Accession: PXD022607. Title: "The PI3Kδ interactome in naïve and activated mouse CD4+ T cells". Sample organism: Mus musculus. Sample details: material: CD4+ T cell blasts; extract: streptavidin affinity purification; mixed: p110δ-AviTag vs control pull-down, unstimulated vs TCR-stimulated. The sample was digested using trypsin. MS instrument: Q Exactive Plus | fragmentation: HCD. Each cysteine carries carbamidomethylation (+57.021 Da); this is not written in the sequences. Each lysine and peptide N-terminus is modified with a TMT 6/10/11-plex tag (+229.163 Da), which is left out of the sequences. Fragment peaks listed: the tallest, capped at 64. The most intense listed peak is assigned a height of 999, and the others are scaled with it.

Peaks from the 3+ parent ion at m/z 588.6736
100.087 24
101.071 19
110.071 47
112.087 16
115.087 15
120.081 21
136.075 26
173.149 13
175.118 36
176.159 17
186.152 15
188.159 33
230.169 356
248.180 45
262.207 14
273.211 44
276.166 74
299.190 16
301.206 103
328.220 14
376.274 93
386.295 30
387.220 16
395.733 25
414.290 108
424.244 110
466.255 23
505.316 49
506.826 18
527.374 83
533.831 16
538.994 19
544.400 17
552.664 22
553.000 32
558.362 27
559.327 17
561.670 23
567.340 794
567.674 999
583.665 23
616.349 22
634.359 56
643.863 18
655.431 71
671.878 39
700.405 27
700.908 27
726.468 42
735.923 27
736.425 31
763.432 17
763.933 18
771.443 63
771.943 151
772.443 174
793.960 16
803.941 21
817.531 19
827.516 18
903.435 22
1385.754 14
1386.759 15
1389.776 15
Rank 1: AILQATM[+15.9949]REEK
Confidence: almost certain, 99%
Modified residues: oxidation on M7
Formula: C70[13C]8H136N18[15N]2O23S
Intensity explained: 71%
Backbone bonds with an ion: 10 of 10
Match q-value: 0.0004
Source protein: Aminoacyl tRNA synthase complex-interacting multifunctional protein 1 (Aimp1, P31230)
Location: 36-46
Taxon: Mus musculus
Order not shown by the fragments: none
Identified fragments:
101.071  imm. Q
112.087  imm. R-NH3
230.169  cleaved tag
273.211  a1
301.206  b1
376.274  y1
386.295  a2
387.220  y4-NH3++
395.733  y4++
414.290  b2
505.316  y2
527.374  b3
567.340  prec-CH4SO+++
567.674  prec-CH4SO+++ 13C
616.349  y3-H2O
634.359  y3
655.431  b4
726.468  b5
772.443  y4-H2O
827.516  b6